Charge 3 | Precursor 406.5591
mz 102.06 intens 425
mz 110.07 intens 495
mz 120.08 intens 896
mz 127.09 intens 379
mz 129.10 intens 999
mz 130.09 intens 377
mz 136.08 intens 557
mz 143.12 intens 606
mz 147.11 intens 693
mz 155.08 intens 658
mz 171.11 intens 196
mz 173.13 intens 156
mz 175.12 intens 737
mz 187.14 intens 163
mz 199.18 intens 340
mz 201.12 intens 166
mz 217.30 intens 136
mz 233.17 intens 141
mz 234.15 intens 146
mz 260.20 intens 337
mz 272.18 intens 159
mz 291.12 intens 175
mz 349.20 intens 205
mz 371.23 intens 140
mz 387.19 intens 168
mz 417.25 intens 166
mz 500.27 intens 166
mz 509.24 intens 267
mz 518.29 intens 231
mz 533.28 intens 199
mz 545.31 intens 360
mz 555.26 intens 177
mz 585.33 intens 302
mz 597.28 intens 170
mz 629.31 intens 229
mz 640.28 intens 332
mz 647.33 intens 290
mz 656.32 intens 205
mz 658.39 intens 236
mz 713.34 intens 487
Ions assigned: immonium E (102.06) | y1-H2O (129.10) | y1-NH3 (130.09) | y1 (147.11) | y2 (260.20) | y3-H2O (371.23) | y4-H2O (500.27) | y4 (518.29) | y5-H2O (629.31) | y5 (647.33)
Sequence: VKTEIEEELK
Conf.: 90%
Not ruled out: none found
Calculated mass: 1216.6551 Da
Precursor mass error: +0.3 ppm
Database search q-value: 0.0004
Observed mass: 1216.655 Da

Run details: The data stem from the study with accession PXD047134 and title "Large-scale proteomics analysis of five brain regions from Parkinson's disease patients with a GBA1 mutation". Sample origin: Homo sapiens. The digestion used trypsin. MS/MS on Q Exactive HF, fragmentation by HCD.